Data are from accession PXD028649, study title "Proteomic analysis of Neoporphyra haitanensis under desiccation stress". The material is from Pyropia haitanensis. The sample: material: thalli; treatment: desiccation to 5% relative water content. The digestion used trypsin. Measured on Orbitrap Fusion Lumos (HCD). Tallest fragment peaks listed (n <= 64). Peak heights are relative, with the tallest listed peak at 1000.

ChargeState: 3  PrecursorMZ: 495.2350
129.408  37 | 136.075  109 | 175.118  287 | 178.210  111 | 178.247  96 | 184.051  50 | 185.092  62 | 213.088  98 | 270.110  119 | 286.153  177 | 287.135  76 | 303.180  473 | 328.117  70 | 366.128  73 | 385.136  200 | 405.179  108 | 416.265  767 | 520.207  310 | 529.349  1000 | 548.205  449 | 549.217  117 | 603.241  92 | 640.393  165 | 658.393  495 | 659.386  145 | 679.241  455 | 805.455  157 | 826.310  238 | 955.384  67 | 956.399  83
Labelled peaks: y4 at 529.349, y3 at 416.265, y5 at 658.393, y2 at 303.180, b6 at 679.241, b5 at 548.205, a5 at 520.207, y1 at 175.118, b7 at 826.310, b4 at 385.136, y2-NH3 at 286.153, y5-H2O at 640.393, y6 at 805.455, internal-PDG at 270.110, imm Y at 136.075, b2 at 213.088, b3 at 328.117, a2 at 185.092
Putative peptide: DPDGYMFELIQR
Confidence: very strong, 99%
Elemental formula: C66H98N16O21S | Calculated mass: 1482.6813 Da | Cleavages seen: 10 of 11 | Neutral mass: 1482.683 Da | Order not fixed by the main ion series: D1-P2